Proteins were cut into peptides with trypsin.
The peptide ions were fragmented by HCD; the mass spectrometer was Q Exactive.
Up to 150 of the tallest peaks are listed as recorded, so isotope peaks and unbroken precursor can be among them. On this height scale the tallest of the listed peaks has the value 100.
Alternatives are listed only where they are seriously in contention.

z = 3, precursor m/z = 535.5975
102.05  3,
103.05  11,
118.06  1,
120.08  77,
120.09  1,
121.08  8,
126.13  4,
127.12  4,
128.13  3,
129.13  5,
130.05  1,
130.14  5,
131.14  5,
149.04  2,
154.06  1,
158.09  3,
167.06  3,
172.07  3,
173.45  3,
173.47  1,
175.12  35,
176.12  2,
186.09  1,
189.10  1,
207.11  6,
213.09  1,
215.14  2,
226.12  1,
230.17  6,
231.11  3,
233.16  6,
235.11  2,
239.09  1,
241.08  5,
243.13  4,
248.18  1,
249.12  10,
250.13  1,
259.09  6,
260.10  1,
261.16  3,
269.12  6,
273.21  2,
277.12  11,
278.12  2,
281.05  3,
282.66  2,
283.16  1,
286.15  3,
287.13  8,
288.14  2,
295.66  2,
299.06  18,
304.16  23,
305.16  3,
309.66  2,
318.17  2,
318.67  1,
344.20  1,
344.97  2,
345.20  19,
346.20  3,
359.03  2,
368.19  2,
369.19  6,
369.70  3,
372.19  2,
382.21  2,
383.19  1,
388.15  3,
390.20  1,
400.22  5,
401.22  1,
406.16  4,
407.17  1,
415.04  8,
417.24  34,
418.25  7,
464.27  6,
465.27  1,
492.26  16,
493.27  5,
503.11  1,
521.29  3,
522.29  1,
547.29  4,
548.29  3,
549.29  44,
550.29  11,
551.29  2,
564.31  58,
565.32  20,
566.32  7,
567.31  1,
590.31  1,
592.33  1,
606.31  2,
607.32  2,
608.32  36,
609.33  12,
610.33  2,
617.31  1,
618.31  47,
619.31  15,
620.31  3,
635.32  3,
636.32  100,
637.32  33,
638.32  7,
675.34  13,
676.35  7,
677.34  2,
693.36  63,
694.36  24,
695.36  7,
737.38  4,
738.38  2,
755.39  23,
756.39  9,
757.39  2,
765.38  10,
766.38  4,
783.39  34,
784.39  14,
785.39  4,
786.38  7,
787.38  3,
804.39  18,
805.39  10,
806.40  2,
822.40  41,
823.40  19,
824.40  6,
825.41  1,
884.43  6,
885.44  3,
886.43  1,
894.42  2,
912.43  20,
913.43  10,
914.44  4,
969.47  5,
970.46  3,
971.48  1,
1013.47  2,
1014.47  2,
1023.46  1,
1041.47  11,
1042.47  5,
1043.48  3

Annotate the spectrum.
175.12 y1 +R | 304.16 y2 +E | 417.24 y3 +L | 564.31 y4 +F | 282.66 y4(2+) | 693.36 y5 +E | 822.40 y6 +E | 969.47 y7 +F | 345.20 b1 +[TMT6plex]-D | 492.26 b2 +F | 549.29 b3 +G | 636.32 b4 +S | 783.39 b5 +F | 912.43 b6 +E | 1041.47 b7 +E | 158.09 y1-NH3 | 286.15 y2-H2O | 287.13 y2-NH3 | 400.22 y3-NH3 | 547.29 y4-NH3 | 675.34 y5-H2O | 804.39 y6-H2O | 618.31 b4-H2O | 765.38 b5-H2O | 894.42 b6-H2O | 1023.46 b7-H2O | 464.27 a2 | 521.29 a3 | 608.32 a4 | 755.39 a5 | 884.43 a6 | 1013.47 a7 | 207.11 int. SF-CO | 215.14 int. LE-CO | 233.16 int. FL-CO | 235.11 int. SF | 241.08 int. EE-H2O | 243.13 int. LE | 249.12 int. FE-CO | 259.09 int. EE | 261.16 int. FL | 277.12 int. FE | 372.19 int. EFL-H2O | 388.15 int. FEE-H2O | 390.20 int. EFL | 406.16 int. FEE | 102.05 immonium E | 120.08 immonium F | 230.17 intact tag | 126.13 reporter | 127.12 reporter | 128.13 reporter | 129.13 reporter | 130.14 reporter | 131.14 reporter | 121.08 immonium F 13C | 176.12 y1 13C | 250.13 int. FE-CO 13C | 260.10 int. EE 13C | 278.12 int. FE 13C | 283.16 y4(2+) 13C | 288.14 y2-NH3 13C | 305.16 y2 13C | 346.20 b1 13C | 401.22 y3-NH3 13C | 407.17 int. FEE 13C | 418.25 y3 13C | 465.27 a2 13C | 493.27 b2 13C | 522.29 a3 13C | 548.29 y4-NH3 13C | 550.29 b3 13C | 551.29 b3 13C2 | 565.32 y4 13C | 566.32 y4 13C2 | 609.33 a4 13C | 610.33 a4 13C2 | 619.31 b4-H2O 13C | 620.31 b4-H2O 13C2 | 637.32 b4 13C | 638.32 b4 13C2 | 676.35 y5-H2O 13C | 694.36 y5 13C | 695.36 y5 13C2 | 756.39 a5 13C | 766.38 b5-H2O 13C | 784.39 b5 13C | 785.39 b5 13C2 | 805.39 y6-H2O 13C | 823.40 y6 13C | 824.40 y6 13C2 | 825.41 y6 13C3 | 885.44 a6 13C | 913.43 b6 13C | 914.44 b6 13C2 | 970.46 y7 13C | 971.48 y7 13C2 | 1014.47 a7 13C | 1042.47 b7 13C | 1043.48 b7 13C2

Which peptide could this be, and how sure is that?
[TMT6plex]-DFGSFEEFLER, probability 99%

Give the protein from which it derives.
Superoxide dismutase [Fe] 2, chloroplastic (FSD2, Q9LU64), residues 155 to 165; it is shared, with other genes numbering 3.